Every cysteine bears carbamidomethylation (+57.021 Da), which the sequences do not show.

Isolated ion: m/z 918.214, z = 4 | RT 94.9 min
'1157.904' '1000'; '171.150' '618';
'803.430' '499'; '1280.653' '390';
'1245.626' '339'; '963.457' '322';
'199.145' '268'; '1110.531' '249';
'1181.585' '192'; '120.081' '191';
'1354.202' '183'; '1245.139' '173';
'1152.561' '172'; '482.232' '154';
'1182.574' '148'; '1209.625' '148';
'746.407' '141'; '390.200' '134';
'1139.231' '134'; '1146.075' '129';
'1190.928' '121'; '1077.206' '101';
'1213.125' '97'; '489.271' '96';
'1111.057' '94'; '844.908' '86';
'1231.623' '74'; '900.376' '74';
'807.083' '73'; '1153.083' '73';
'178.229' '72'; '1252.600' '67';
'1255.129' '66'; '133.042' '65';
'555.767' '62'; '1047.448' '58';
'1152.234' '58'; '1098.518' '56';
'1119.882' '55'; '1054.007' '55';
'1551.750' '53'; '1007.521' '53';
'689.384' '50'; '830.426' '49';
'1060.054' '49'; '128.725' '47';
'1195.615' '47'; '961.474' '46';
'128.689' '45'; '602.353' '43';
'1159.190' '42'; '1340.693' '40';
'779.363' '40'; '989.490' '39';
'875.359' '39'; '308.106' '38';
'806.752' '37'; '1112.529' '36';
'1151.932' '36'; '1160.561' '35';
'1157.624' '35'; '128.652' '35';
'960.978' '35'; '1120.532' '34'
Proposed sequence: VVGGEDAERGQFPWQVLLHGEIAAFCGGSIVNEK
Confidence: confident
Next best: -
Modifications: only the fixed ones
Elemental formula: C163H249N45O50S
Intensity explained: 73%
Backbone bonds with an ion: 19 of 33
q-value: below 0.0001
Residues the ladder does not order: E5-Q11, P13-Q15, V16-L18, G20-E21, N32-K34
Fragment ions:
390.200	y3+ +NEK
489.271	y4+ +V
602.353	y5+ +I
689.384	y6+ +S
746.407	y7+ +G
803.430	y8+ +G
963.457	y9+ +C
482.232	y9++
1110.531	y10+ +F
555.767	y10++
1181.585	y11+ +A
1252.600	y12+ +A
1551.750	y15+ +GEI
844.908	y16++ +H
1007.521	y19++ +VLL
1213.125	y22++ +PWQ
1119.882	y30+++
1157.904	y32+++ +GG
1190.928	y33+++ +V
199.145	b2+ +VV
1098.518	b11+
1060.054	b19++
1153.083	b21++ +GE
1209.625	b22++ +I
806.752	b22+++
1245.139	b23++ +A
830.426	b23+++
1280.653	b24++ +A
1354.202	b25++ +F
171.150	a2+
308.106	int FC
120.081	F immonium
133.042	C(cam) immonium
807.083	b22+++ isotope

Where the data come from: The enzyme used for digestion was trypsin. MS instrument: Orbitrap Fusion Lumos | fragmentation: HCD.